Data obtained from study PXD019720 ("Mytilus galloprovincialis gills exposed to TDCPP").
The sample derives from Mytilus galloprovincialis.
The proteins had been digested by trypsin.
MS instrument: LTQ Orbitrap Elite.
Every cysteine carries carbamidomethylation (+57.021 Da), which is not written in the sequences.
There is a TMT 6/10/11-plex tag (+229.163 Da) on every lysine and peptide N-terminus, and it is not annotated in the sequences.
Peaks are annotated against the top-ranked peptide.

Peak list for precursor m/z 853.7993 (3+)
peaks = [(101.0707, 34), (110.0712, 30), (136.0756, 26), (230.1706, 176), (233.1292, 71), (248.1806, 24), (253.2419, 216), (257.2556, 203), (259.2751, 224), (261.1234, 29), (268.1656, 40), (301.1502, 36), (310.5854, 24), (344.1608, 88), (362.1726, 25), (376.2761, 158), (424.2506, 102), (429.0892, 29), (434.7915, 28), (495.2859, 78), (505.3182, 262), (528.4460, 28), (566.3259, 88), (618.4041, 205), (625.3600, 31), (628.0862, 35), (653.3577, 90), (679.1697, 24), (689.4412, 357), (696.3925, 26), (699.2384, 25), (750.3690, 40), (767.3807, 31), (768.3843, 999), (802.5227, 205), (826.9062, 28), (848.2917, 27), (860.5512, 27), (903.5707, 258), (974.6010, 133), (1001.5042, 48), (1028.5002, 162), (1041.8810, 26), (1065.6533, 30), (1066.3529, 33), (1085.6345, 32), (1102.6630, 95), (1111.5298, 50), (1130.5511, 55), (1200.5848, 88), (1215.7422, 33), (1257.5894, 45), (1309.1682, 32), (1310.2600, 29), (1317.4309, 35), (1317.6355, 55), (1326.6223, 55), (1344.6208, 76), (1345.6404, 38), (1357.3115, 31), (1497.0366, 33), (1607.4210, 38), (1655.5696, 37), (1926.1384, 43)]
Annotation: y1 +K at 376.28, y2 +E at 505.32, y3 +L at 618.40, y4 +A at 689.44, y5 +L at 802.52, y6 +T at 903.57, y7 +A at 974.60, y8 +Q at 1102.66, y9 +L at 1215.74, b2 +GH at 424.25, b3 +A at 495.29, b4 +A at 566.33, b5 +S at 653.36, b6 +D at 768.38, b8 +PY at 1028.50, b10 +TA at 1200.58, y8-NH3 at 1085.63, b6-H2O at 750.37, b9-H2O at 1111.53, b12-H2O at 1326.62, a5 at 625.36, PY-CO internal at 233.13, PY internal at 261.12, QAT internal at 301.15, PYT-H2O internal at 344.16, PYT internal at 362.17, immonium Q at 101.07, immonium H at 110.07, immonium Y at 136.08, whole tag at 230.17
Best candidate: GHAASDPYTAGSLQATLALEK - 0.99
Mods: only the fixed ones | Chemical formula: C107[13C]8H185N27[15N]2O36 | Theoretical neutral mass: 2558.3746 Da | Share of listed intensity explained: 70% | Cleavages seen: 16 of 20 | Neutral mass: 2558.376 Da | Order not fixed by the main ion series: G1-H2, P7-Y8, T9-A10, G11-S12